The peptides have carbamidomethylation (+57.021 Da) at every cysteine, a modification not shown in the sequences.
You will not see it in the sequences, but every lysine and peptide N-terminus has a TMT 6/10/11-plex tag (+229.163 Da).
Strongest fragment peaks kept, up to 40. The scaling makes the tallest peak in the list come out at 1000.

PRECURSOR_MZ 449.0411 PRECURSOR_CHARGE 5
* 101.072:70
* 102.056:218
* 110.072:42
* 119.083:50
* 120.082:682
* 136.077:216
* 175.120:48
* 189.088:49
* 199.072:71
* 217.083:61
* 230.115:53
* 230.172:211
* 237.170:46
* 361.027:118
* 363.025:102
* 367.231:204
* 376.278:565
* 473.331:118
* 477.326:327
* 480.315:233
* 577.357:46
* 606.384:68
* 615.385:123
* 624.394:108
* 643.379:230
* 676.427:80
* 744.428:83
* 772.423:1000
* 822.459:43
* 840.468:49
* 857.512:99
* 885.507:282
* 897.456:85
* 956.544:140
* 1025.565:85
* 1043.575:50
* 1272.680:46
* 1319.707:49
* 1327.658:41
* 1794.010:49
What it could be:
#1 HLYEIASETQSEFTK (very high, 99%)
Modified residues: only the fixed ones
Chemical formula: C95[13C]8H159N21[15N]2O32
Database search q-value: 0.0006
From protein: Phasin (phaP1, Q0KBV4)
Residues: 85-99
Protein's organism: Cupriavidus necator
Labelled peaks:
ion	m/z
imm. Q	101.072
imm. E	102.056
imm. H	110.072
imm. F	120.082
imm. Y	136.077
internal SE-CO	189.088
internal SE-H2O	199.072
internal SE	217.083
internal TQ	230.115
cleaved tag	230.172
b1+	367.231
y1+	376.278
y2+	477.326
b2+	480.315
y3-H2O+	606.384
a3+	615.385
y3+	624.394
b3+	643.379
a4+	744.428
b4+	772.423
y5-H2O+	822.459
y5+	840.468
a5+	857.512
b5+	885.507
b6+	956.544
b7-H2O+	1025.565
b7+	1043.575

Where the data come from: Taxon: Cupriavidus necator H16. Recorded for this sample: strain: H16; material: cells. The protease used was trypsin. The peptides were measured on Q Exactive. Fragment peaks have been charge-reduced to 1+ wherever their charge could be determined.